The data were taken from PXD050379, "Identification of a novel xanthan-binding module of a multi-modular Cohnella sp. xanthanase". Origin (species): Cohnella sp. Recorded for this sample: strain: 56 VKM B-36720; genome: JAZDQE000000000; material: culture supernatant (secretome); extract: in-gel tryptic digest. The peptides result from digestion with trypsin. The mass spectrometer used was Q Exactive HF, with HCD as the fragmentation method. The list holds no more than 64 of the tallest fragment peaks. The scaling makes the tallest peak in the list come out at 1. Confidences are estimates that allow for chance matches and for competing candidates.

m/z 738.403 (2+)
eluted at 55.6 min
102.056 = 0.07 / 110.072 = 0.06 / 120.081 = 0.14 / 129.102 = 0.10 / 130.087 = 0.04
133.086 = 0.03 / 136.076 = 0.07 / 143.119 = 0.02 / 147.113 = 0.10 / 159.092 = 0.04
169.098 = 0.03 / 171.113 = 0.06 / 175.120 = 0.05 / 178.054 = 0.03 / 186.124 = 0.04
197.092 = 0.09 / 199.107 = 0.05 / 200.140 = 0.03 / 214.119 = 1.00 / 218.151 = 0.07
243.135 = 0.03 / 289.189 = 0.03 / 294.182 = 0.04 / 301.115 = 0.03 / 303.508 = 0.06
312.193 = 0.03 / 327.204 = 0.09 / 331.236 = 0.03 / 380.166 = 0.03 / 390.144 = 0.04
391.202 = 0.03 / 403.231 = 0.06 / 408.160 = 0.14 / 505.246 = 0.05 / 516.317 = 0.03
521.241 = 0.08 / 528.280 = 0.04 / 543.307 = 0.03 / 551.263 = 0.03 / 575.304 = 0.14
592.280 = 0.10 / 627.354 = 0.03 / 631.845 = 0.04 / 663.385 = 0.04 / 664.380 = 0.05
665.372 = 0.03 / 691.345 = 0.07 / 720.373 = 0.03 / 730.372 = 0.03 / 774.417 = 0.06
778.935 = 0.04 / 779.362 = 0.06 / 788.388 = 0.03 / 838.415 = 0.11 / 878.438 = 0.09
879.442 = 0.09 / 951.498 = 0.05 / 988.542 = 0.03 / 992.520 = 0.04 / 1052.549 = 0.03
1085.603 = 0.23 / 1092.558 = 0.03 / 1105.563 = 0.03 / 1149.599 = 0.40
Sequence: VNIPTIFVSGGPM[Oxidation]K
Match probability: 0.50
Alternatives: VNIPTLFVSGGPM[Oxidation]K (confidence 0.50)
The I/L forms fit the peaks equally well.
Fragment matches (best match):
102.056 = 0.07 n/a / 110.072 = 0.06 n/a / 120.081 = 0.14 imm F / 129.102 = 0.10 y1-H2O / 130.087 = 0.04 y1-NH3
133.086 = 0.03 n/a / 136.076 = 0.07 n/a / 143.119 = 0.02 n/a / 147.113 = 0.10 y1 / 159.092 = 0.04 n/a
169.098 = 0.03 n/a / 171.113 = 0.06 int PT-CO / 175.120 = 0.05 n/a / 178.054 = 0.03 n/a / 186.124 = 0.04 a2
197.092 = 0.09 b2-NH3 / 199.107 = 0.05 int PT / 200.140 = 0.03 n/a / 214.119 = 1.00 b2 / 218.151 = 0.07 n/a
243.135 = 0.03 n/a / 289.189 = 0.03 n/a / 294.182 = 0.04 int IPT-H2O / 301.115 = 0.03 n/a / 303.508 = 0.06 n/a
312.193 = 0.03 int IPT / 327.204 = 0.09 b3 / 331.236 = 0.03 n/a / 380.166 = 0.03 n/a / 390.144 = 0.04 n/a
391.202 = 0.03 y3 / 403.231 = 0.06 n/a / 408.160 = 0.14 n/a / 505.246 = 0.05 y5 / 516.317 = 0.03 n/a
521.241 = 0.08 n/a / 528.280 = 0.04 y6-CH4SO / 543.307 = 0.03 y11-CH4SO^2 / 551.263 = 0.03 n/a / 575.304 = 0.14 y11^2
592.280 = 0.10 y6 / 627.354 = 0.03 n/a / 631.845 = 0.04 y12^2 / 663.385 = 0.04 n/a / 664.380 = 0.05 n/a
665.372 = 0.03 n/a / 691.345 = 0.07 y7 / 720.373 = 0.03 n/a / 730.372 = 0.03 n/a / 774.417 = 0.06 y8-CH4SO
778.935 = 0.04 n/a / 779.362 = 0.06 n/a / 788.388 = 0.03 n/a / 838.415 = 0.11 y8 / 878.438 = 0.09 n/a
879.442 = 0.09 n/a / 951.498 = 0.05 y9 / 988.542 = 0.03 y10-CH4SO / 992.520 = 0.04 n/a / 1052.549 = 0.03 y10
1085.603 = 0.23 b11 / 1092.558 = 0.03 n/a / 1105.563 = 0.03 n/a / 1149.599 = 0.40 y11